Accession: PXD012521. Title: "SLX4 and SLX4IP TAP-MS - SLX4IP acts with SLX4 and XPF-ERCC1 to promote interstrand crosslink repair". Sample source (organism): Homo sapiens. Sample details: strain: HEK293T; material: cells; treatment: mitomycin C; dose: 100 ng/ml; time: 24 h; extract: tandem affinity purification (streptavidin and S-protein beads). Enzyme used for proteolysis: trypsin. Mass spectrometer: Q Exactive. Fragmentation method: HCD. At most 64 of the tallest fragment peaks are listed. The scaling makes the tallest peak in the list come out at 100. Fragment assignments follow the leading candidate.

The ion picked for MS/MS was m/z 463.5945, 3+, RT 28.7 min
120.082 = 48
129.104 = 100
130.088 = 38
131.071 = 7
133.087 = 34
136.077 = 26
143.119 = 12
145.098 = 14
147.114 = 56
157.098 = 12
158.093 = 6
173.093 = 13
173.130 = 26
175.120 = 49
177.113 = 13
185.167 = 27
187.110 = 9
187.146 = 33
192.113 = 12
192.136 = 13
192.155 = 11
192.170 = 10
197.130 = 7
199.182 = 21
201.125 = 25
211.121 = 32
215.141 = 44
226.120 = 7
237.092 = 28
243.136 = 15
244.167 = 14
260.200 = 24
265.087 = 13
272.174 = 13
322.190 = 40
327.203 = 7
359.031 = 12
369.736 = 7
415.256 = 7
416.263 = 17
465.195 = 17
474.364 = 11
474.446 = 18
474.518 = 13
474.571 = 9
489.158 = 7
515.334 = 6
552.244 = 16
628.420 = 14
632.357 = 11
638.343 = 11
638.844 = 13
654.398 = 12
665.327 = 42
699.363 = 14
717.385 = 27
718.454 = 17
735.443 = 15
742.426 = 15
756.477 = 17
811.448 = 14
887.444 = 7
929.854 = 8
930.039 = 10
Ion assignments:
  147.114 y1 +K
  260.200 y2 +L
  638.343 y10(2+)
  243.136 b2 +LE
  129.104 y1-H2O
  130.088 y1-NH3
  215.141 a2
  638.844 y10(2+) iso1
Proposed peptides:
1. LEEAVNRW[+31.9898]VLK (outside chance, 35%)
Precursor neutral mass: 1387.762 Da